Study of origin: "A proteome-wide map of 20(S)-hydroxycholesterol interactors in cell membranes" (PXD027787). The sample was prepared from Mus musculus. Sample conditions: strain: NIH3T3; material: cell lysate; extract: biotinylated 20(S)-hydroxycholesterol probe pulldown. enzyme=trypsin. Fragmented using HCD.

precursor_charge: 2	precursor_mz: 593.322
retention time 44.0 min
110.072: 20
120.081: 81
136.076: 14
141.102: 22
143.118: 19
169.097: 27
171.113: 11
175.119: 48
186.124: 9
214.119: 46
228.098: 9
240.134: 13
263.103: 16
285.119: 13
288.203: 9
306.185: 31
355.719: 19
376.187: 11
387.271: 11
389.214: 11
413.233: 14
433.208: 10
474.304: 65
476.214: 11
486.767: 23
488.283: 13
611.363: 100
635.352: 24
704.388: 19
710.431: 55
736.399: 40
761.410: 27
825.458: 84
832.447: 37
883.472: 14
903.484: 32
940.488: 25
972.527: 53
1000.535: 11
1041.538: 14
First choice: [+43.0058]-GLFDVHSVLR
Estimated confidence: highly likely, 85%
Other contenders: none in contention
Molecular formula: C53H84N16O15
Matched intensity: 64%
Protein match: CD276 antigen (Cd276, Q8VE98)
Protein positions: 200-209
Taxon: Mus musculus
Annotation:
175.119 → y1
288.203 → y2
387.271 → y3
474.304 → y4
611.363 → y5
306.185 → y5 2+
710.431 → y6
355.719 → y6 2+
825.458 → y7
413.233 → y7 2+
972.527 → y8
486.767 → y8 2+
214.119 → b2
476.214 → b4
186.124 → a2
263.103 → internal FD
376.187 → internal LFD
110.072 → immonium H
120.081 → immonium F